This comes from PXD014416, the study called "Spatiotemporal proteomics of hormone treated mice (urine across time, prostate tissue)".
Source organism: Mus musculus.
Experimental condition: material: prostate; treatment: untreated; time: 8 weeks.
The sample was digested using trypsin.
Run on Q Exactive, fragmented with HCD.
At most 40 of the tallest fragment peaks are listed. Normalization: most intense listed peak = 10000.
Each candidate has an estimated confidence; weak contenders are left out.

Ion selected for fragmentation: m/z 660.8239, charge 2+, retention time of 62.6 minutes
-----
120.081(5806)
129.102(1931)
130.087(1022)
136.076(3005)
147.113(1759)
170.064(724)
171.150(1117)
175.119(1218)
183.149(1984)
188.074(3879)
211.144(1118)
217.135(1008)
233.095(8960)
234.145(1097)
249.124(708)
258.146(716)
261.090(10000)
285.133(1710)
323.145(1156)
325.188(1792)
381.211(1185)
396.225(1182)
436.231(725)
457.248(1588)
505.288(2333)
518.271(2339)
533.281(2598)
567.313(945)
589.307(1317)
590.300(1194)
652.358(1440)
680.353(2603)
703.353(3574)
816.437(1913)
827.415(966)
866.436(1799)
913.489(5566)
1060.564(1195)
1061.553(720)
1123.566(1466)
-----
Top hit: MEFPLNAHFSK
Chance of being right: 99%
Modified residues: none; Molecular formula: C61H89N15O16S; Monoisotopic mass: 1319.6332 Da; Stretches of unproven order: M1-E2
What each peak is:
120.081  Imm-F
129.102  y1-18
130.087  y1-17
147.113  y1
183.149  int(PL-28)
211.144  int(PL)
233.095  a2
234.145  y2
261.090  b2
285.133  int(HF)
323.145  int(NAH)
325.188  int(PLN)
381.211  y3
396.225  int(PLNA)
436.231  int(LNAH)
457.248  y8^2+
518.271  y4
533.281  int(PLNAH)
589.307  y5
680.353  int(PLNAHF)
703.353  y6
816.437  y7
913.489  y8
1060.564  y9